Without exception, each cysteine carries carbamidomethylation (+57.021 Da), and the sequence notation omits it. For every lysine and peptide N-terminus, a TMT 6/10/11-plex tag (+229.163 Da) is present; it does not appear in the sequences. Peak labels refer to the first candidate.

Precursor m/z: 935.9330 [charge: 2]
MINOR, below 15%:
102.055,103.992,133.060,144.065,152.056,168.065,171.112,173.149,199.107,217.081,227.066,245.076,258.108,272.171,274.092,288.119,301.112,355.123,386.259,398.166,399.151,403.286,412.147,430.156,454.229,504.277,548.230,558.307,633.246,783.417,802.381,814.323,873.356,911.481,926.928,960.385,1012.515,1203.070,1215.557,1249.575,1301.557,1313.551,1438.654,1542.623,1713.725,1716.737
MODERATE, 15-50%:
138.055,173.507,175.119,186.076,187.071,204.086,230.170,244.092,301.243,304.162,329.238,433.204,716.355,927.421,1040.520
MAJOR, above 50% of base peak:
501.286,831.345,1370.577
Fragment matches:
- immonium E, 102.055
- y1, 175.119
- int(GE), 187.071
- int(ED-CO), 217.081
- int(ED-H2O), 227.066
- intact tag, 230.170
- int(ED), 245.076
- int(QE), 258.108
- a1, 301.243
- y2, 304.162
- b1, 329.238
- b2, 386.259
- int(DGPQ), 398.166
- int(PGED), 399.151
- y3, 433.204
- b3, 501.286
- y4, 548.230
- b4, 558.307
- b6, 783.417
- y7-NH3, 814.323
- y7, 831.345
- b7, 911.481
- precursor-H2O++, 926.928
- precursor-NH3++, 927.421
- y8, 960.385
- b8, 1040.520
- y11, 1313.551
- y12, 1370.577
- b12, 1438.654
- y14, 1542.623
Peptide call: VGDGPQQEPGEDEER
Certainty: secure
PTMs: only the fixed ones; Formula: C73[13C]4H120N21[15N]O32; Precursor mass error: -1.6 ppm; Intensity explained: 64%; Bond coverage: 11 of 14; Organism: Homo sapiens; Neutral mass: 1869.851 Da; Stretches of unproven order: P5-Q6, P9-E11

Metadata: Derived from Homo sapiens. Sample conditions: material: pituitary tumour tissue; clinical group: non-functioning pituitary tumour; extract: TiO2 phosphopeptide enrichment; tmt channels: non-invasive/non-recurrent (126), invasive (127, 129), recurrent (130); fraction: bRPLC fraction 2. The digestion used trypsin. Precursors were fragmented using HCD; instrument: LTQ Orbitrap.